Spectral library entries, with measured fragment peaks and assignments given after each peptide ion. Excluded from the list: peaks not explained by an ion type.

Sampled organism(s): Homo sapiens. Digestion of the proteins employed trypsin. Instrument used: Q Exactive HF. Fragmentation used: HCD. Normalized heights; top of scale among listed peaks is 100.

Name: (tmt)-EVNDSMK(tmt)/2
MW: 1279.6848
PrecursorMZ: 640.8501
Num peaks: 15
230.170 100 cleaved tag
331.217 25 a1
359.212 47 b1
376.275 30 y1
430.286 8 a2
458.281 12 b2
507.316 9 y2
572.324 7 b3
594.348 36 y3
687.351 38 b4
709.376 5 y4
774.383 13 b5
823.418 11 y5
905.422 4 b6
922.487 11 y6
Match confidence: 99%